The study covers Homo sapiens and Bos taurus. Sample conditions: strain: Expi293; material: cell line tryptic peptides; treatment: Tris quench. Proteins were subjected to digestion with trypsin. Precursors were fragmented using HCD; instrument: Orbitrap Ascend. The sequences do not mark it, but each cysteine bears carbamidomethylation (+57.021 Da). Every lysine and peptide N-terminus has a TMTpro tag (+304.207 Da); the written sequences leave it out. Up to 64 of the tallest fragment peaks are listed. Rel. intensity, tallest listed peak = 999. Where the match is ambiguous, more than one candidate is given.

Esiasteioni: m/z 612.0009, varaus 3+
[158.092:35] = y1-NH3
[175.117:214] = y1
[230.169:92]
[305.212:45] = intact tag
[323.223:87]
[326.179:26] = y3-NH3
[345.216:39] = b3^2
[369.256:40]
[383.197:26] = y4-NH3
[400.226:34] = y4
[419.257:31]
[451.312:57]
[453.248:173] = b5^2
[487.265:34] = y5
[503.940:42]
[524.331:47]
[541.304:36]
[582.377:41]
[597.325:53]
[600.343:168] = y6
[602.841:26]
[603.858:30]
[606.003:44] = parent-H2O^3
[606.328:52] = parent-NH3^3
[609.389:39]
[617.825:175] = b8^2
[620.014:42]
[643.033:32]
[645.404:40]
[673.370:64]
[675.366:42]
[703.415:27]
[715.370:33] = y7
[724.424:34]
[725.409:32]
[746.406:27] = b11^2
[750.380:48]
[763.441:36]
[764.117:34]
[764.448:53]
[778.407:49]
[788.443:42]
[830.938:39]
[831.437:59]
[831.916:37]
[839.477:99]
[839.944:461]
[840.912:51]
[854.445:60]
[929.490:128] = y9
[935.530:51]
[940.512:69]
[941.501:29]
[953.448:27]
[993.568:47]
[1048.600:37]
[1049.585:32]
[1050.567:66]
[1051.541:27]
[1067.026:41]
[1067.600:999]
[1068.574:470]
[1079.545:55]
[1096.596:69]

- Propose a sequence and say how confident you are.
  1. LRDTDTLDLSGPAR 99%

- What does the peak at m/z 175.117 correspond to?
  For m/z 175.117, the assignment is y1: the last residue (R), charge 1+.